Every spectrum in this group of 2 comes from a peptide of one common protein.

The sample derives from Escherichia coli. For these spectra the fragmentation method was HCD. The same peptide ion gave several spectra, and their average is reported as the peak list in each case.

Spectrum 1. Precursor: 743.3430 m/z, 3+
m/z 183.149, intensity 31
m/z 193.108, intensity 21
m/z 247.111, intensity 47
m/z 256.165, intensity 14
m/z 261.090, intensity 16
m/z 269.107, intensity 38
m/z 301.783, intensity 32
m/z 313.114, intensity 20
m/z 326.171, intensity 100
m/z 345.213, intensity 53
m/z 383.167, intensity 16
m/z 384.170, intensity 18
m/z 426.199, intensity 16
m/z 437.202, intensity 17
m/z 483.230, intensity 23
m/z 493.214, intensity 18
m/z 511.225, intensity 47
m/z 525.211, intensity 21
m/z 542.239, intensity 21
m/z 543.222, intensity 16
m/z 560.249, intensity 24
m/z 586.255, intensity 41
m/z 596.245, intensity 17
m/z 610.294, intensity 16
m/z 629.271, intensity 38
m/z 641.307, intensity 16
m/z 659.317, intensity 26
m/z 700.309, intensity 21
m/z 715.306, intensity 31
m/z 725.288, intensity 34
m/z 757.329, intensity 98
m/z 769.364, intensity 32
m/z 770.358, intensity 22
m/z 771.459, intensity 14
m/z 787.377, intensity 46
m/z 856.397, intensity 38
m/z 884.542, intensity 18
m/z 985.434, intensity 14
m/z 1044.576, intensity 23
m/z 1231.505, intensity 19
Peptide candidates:
#1 QGC(+57.02)TIVQPLDMEVGAGTSHPM, confident
Explained peaks:
mz,ion
247.111,y_2
261.090,internal ME
326.171,internal PLD
383.167,internal GTSH
384.170,y_3
542.239,b_5-H2O
543.222,b_5-NH3
560.249,b_5
586.255,internal PLDME
629.271,y_6
641.307,b_6-H2O
659.317,b_6
700.309,y_7
757.329,y_8
769.364,b_7-H2O
770.358,b_7-H2O isotope
787.377,b_7
856.397,y_9
985.434,y_10
1231.505,y_12

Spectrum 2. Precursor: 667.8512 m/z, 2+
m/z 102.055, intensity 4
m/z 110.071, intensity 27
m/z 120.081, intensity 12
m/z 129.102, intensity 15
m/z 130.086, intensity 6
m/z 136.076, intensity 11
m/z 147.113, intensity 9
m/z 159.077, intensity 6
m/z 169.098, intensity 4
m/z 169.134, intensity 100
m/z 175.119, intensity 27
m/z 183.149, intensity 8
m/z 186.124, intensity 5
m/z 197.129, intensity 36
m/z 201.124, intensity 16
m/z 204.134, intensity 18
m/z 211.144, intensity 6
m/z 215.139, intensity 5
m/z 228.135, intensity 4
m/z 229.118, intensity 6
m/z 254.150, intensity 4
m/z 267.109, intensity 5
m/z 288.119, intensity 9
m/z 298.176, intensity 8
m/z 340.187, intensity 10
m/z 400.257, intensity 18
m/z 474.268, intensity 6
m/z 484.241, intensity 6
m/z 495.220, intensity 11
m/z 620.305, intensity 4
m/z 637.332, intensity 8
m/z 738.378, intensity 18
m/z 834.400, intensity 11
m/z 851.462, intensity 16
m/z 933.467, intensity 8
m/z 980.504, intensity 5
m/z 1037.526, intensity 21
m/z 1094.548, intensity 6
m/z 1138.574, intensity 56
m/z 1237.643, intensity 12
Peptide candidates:
#1 PVTGEITYGLER, confident
Explained peaks:
mz,ion
102.055,immonium E
136.076,immonium Y
159.077,internal TG
169.134,a_2
175.119,y_1
197.129,b_2
201.124,internal VT
215.139,internal IT
288.119,internal TGE
298.176,b_3
474.268,y_4
484.241,b_5
620.305,y_5-NH3
637.332,y_5
738.378,y_6
851.462,y_7
980.504,y_8
1037.526,y_9
1138.574,y_10
1237.643,y_11

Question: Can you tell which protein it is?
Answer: Glycine--tRNA ligase alpha subunit (glyQ, P00960).

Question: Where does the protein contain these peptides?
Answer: QGCTIVQPLDMEVGAGTSHPM (23-43), PVTGEITYGLER (158-169).

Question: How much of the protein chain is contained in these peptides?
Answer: That is 33 of 303 residues, so 11%.